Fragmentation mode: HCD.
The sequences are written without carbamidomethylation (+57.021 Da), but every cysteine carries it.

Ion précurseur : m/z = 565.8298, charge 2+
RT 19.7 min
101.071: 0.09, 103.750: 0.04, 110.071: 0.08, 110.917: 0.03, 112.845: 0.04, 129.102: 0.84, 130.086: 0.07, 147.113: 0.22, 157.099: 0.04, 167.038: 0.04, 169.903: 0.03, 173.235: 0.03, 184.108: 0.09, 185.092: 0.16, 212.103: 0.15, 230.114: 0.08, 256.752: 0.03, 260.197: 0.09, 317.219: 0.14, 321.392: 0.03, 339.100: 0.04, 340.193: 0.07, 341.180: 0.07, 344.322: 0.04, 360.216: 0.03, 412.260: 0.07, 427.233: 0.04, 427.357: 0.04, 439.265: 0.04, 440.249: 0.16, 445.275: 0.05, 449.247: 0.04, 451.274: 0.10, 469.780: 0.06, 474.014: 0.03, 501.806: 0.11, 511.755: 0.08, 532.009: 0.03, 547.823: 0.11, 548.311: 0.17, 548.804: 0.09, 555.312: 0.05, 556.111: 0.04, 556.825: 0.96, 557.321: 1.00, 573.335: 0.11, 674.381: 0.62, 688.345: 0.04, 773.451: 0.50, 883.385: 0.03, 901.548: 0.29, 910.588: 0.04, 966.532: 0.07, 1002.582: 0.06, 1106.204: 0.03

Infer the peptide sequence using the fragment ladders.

For precursor m/z 565.8298 and charge 2+: neutral mass 1129.645 Da.

y-ion series, C-terminus onward, starting at 19.018 (water plus a proton):
y1 147.113: +128.095 = K
y2 260.197: +113.084 = L/I
y3 317.219: +57.022 = G
y4 445.275: +128.056 = Q
y5 573.335: +128.060 = Q
y6 674.381: +101.046 = T
y7 773.451: +99.070 = V
y8 901.548: +128.097 = K
y9 1002.582: +101.034 = T
Remaining mass between the last y ion and MH+: 128.07 = Q

We match the spectrum to QTKVTQQGLK, calculated mass 1129.646 Da. Caveat: nothing in these steps tells L from I.

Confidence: very high
Fragment ions:
a1 101.071
y1-H2O 129.102
y1-NH3 130.086
y1 147.113
b2-H2O 212.103
b2 230.114
y2 260.197
y3 317.219
b3-H2O 340.193
b3-NH3 341.180
b8-H2O++ 427.233
b4-H2O 439.265
b4-NH3 440.249
y4 445.275
y8++ 451.274
y9++ 501.806
p-H2O++ 556.825
p-NH3++ 557.321
y5 573.335
y6 674.381
y7 773.451
y8 901.548
b9-H2O 966.532
y9 1002.582